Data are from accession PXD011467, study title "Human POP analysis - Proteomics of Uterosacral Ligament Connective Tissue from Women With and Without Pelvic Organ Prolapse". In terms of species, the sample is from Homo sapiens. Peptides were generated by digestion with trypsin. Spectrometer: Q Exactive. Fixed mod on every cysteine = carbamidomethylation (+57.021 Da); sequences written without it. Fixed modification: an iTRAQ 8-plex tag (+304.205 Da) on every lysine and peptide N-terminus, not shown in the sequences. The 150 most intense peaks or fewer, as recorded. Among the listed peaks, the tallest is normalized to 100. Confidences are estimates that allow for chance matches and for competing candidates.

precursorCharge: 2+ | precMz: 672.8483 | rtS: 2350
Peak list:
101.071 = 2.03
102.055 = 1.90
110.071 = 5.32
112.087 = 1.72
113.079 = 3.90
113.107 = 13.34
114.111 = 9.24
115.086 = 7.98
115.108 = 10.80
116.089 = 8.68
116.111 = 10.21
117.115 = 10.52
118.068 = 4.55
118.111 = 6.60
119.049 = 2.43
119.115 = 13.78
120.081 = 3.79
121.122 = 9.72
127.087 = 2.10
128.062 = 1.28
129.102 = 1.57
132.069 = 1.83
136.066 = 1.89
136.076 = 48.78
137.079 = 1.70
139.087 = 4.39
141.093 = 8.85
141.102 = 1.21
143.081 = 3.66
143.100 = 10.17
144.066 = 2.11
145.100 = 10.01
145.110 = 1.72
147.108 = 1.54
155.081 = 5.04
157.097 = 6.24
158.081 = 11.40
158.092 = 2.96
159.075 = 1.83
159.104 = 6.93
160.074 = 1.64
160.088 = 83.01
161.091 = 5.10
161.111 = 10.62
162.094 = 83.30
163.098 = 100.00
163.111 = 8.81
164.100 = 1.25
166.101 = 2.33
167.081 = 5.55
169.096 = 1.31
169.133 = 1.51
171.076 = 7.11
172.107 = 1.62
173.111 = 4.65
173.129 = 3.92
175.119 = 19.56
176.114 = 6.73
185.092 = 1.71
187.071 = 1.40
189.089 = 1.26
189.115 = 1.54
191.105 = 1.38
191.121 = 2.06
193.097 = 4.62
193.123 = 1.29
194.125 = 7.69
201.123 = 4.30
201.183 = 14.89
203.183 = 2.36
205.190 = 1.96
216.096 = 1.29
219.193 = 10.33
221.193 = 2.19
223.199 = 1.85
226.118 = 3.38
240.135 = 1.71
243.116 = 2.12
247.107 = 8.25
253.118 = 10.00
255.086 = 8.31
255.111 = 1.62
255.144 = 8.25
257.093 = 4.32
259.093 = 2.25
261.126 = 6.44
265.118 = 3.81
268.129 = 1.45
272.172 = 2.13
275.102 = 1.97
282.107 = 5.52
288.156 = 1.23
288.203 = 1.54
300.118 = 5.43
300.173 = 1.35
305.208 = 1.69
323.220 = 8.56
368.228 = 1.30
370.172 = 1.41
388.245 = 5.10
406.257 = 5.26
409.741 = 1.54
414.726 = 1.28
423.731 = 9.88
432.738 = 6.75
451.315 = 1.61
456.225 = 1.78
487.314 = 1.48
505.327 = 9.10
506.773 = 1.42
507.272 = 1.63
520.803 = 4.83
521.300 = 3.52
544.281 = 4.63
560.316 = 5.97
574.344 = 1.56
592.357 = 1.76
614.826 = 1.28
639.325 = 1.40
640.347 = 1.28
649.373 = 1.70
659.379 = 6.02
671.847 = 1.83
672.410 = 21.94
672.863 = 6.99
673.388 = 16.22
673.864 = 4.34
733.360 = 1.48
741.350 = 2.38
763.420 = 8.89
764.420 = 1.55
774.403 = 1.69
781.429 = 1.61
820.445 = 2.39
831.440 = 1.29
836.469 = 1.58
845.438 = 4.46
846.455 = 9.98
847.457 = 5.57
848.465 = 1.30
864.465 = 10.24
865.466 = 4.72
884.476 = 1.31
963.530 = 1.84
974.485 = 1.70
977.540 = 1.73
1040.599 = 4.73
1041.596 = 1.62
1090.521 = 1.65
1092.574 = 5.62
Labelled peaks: 102.06 (immonium E) | 113.11 (reporter) | 114.11 (reporter) | 115.11 (reporter) | 116.11 (reporter) | 117.12 (reporter) | 118.11 (reporter) | 119.12 (reporter) | 121.12 (reporter) | 136.08 (immonium Y) | 137.08 (immonium Y 13C) | 253.12 (y2) | 305.21 (tag ion) | 406.26 (b1) | 487.31 (b2-18) | 505.33 (b2) | 574.34 (b3-18) | 592.36 (b3) | 649.37 (b4) | 763.42 (b5) | 764.42 (b5 13C) | 836.47 (a6) | 846.46 (b6-18) | 847.46 (b6-18 13C) | 848.47 (b6-18 13C2) | 864.47 (b6) | 865.47 (b6 13C) | 963.53 (b7) | 1092.57 (b8)
Sequence: TVSGNTVEYA [0.90]
Calculated mass: 1343.6876 Da; Precursor error: -4.1 ppm; Matched intensity: 23%; Bond coverage: 8 of 9; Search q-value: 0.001; Organism: Homo sapiens; Observed mass: 1343.682 Da; Order not fixed by the main ion series: Y9-A10